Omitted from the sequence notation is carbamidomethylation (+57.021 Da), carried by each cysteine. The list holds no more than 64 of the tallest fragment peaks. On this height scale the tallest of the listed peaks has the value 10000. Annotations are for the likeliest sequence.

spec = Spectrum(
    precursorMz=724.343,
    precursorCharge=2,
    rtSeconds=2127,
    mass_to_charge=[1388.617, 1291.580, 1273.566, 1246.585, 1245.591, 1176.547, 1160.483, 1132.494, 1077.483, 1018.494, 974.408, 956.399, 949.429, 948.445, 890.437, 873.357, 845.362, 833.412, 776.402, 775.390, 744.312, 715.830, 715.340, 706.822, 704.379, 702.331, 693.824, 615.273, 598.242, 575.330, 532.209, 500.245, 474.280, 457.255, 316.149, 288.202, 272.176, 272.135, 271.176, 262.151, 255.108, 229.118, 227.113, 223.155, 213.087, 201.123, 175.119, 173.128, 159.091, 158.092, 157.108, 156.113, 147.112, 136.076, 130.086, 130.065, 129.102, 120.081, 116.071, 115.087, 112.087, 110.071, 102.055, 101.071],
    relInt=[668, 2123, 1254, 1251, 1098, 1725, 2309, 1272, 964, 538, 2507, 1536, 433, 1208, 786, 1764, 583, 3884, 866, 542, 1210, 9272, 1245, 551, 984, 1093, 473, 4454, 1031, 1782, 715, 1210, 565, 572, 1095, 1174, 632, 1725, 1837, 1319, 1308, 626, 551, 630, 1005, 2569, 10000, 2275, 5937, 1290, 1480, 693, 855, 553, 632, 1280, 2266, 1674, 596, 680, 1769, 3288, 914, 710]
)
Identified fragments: y1+ = 175.119; y2+ = 288.202; y3+ = 474.280; y4+ = 575.330; y5+ = 704.379; y6+ = 833.412; y7+ = 948.445; y8+ = 1077.483; y9+ = 1176.547; y10+ = 1291.580; b2+ = 272.135; b4+ = 500.245; b5+ = 615.273; b6+ = 744.312; b7+ = 873.357; b8+ = 974.408; b9+ = 1160.483; b10+ = 1273.566; y1-H2O+ = 157.108; y1-NH3+ = 158.092; y2-NH3+ = 271.176; y3-NH3+ = 457.255; b2-NH3+ = 255.108; b5-NH3+ = 598.242; b8-H2O+ = 956.399; a7+ = 845.362; a9+ = 1132.494; parent-H2O++ = 715.340; parent-NH3++ = 715.830; int(VE-CO) = 201.123; int(VE) = 229.118; Imm-E = 102.055; Imm-R-NH3 = 112.087; Imm-W = 159.091
Interpretation: RDVEDEETWIR - very high, 99%
Modifications: none
Share of listed intensity explained: 71%
Source protein: Spectrin alpha chain, non-erythrocytic 1 (SPTAN1, Q13813)
Measured neutral mass: 1446.671 Da
Stretches of unproven order: none

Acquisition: Taxonomy: Homo sapiens. The sample: clinical group: rheumatoid arthritis; material: CD4+ T cells; treatment: tocilizumab; time: 4 months; method: LC-MS/MS Q Exactive. Peptides were fragmented with HCD.